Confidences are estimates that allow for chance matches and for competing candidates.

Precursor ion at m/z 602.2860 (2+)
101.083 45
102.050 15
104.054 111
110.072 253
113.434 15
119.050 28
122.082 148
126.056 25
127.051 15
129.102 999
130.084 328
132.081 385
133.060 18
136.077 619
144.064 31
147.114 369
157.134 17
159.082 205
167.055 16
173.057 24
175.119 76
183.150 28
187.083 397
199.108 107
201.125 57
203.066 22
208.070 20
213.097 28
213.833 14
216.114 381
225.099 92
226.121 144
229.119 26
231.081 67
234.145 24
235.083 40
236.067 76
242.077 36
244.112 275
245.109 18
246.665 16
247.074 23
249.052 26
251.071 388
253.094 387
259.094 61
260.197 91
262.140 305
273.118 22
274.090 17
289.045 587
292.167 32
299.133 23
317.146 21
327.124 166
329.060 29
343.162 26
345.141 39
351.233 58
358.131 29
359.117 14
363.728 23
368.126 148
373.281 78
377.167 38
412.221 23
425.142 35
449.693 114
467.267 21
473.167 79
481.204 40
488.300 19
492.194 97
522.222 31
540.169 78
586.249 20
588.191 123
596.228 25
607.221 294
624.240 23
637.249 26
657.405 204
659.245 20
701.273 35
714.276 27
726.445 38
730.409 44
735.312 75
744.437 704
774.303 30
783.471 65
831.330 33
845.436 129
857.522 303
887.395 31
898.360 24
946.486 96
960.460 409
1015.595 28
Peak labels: 147.114 is y1; 260.197 is y2; 373.281 is y3; 488.300 is y4; 730.409 is y6; 845.436 is y7; 960.460 is y8; 244.112 is b2; 129.102 is y1-H2O; 130.084 is y1-NH3; 216.114 is a2
Interpretation: GWDDQNDLIK [confident, 99%]
Modified residues: none | Calculated mass: 1202.5568 Da | Error: +0.6 ppm | Bonds covered: 7 of 9 | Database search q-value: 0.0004 | Source protein: Thioredoxin domain-containing protein (GSPATT00016051001, A0DDU3) | Protein positions: 196-205 | Observed mass: 1202.557 Da | Order not shown by the fragments: G1-W2, Q5-N6

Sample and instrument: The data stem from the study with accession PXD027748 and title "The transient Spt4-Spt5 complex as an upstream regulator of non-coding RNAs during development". Sample origin: Paramecium tetraurelia. Sample details: material: whole-cell extract; time: beginning of sexual cycle (meiosis); medium: WGP medium, then starved; extract: anti-FLAG immunoprecipitate. Digest: trypsin. MS used: Q Exactive.